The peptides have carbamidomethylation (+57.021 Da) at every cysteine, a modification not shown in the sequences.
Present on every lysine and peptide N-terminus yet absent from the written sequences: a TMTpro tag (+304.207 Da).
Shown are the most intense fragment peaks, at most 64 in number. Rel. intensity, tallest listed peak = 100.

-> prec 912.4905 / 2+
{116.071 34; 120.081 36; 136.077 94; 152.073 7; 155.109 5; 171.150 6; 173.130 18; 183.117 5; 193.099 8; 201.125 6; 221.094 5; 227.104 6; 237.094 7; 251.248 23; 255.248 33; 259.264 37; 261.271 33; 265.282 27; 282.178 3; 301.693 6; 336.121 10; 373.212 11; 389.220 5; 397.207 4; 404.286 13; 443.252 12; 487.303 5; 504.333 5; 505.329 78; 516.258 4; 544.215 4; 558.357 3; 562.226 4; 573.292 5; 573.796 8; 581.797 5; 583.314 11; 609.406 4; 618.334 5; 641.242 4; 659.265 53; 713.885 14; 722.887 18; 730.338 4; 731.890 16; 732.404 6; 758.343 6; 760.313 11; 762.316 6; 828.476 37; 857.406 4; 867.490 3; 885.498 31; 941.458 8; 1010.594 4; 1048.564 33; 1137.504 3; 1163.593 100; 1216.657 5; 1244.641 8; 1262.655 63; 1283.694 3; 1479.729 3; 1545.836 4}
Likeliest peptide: VTPPEGYDVVTVFP
Reliability: 0.99
Calculated mass: 1822.9678 Da; Precursor mass error: -0.7 ppm; Cleavages seen: 8 of 13; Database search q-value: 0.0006; Termini: one end was not made by the enzyme
Fragment assignments: 116.07 (y1), 120.08 (immonium F), 136.08 (immonium Y), 173.13 (int(VT-CO)), 193.10 (int(GY-CO)), 201.13 (int(VT)), 221.09 (int(GY)), 227.10 (int(PE)), 336.12 (int(GYD)), 404.29 (b1), 505.33 (b2), 659.27 (int(PPEGYD)), 828.48 (b5), 867.49 (b6-H2O), 885.50 (b6), 1048.56 (b7), 1163.59 (b8), 1244.64 (b9-H2O), 1262.66 (b9)

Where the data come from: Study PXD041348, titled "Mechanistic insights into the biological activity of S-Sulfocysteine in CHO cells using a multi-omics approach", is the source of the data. The sample derives from Cricetulus griseus. The proteins were cleaved with trypsin. For these measurements the instrument was timsTOF Pro.